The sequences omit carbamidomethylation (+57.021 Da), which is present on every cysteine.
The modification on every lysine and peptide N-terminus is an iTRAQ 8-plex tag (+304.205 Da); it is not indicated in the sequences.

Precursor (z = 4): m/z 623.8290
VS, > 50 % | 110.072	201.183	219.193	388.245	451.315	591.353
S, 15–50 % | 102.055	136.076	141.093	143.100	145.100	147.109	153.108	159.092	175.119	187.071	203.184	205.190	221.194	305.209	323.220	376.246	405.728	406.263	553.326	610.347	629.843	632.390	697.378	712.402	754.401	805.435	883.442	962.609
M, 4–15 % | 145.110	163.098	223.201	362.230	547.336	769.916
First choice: TFGSGEADCGLRPLFEK (confidence 0.99)
Precursor error: -4.9 ppm
Intensity explained: 30%
Backbone bonds with an ion: 11 of 16
Organism: Homo sapiens
Precursor neutral mass: 2491.287 Da
Assignments: imm. E 102.055, intact tag 305.209, b1 406.263, y1 451.315, y6^2 547.336, b2 553.326, b3 610.347, y8^2 632.390, b4 697.378, y9^2 712.402, b5 754.401, y10^2 769.916, y11^2 805.435, b6 883.442

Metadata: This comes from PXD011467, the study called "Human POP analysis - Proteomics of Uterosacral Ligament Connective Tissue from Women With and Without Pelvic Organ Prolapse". Sample source (organism): Homo sapiens. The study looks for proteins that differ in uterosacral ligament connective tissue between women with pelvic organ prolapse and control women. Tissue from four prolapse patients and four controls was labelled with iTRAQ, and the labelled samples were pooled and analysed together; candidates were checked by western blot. Sample details: material: uterosacral ligament connective tissue. Protease used: trypsin. Data acquired on Q Exactive.